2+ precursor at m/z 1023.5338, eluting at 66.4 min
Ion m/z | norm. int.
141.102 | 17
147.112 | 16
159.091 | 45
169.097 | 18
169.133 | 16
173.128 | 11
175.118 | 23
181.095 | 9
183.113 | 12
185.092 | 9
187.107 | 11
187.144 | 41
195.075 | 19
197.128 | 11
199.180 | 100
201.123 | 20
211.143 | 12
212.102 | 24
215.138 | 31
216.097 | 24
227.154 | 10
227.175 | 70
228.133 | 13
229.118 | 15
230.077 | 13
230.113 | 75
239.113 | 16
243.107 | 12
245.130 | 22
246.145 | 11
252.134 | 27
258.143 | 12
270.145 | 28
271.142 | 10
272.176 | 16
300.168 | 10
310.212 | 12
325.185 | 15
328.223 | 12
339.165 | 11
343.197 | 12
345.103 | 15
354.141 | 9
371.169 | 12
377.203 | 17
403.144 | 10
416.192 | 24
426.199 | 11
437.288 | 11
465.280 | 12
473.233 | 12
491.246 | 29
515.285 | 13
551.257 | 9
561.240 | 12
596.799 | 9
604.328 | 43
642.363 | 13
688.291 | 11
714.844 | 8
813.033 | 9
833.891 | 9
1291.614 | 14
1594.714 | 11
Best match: IITQWIGTEDWVLNTEK
How sure: 99%
Neutral mass: 2045.053 Da
Residues the ladder does not order: Q4-W5, G7-V12, T15-E16
Fragment assignments: 147.112 -> y1; 159.091 -> immonium W; 199.180 -> a2; 227.175 -> b2; 258.143 -> y2-H2O; 310.212 -> b3-H2O; 325.185 -> internal ITQ-H2O; 328.223 -> b3; 343.197 -> internal ITQ; 377.203 -> y3; 403.144 -> internal GTED; 416.192 -> internal TQW; 473.233 -> y4-H2O; 491.246 -> y4; 604.328 -> y5; 642.363 -> b5; 1291.614 -> y11

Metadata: Protein digestion was performed with trypsin. Fragmented by HCD.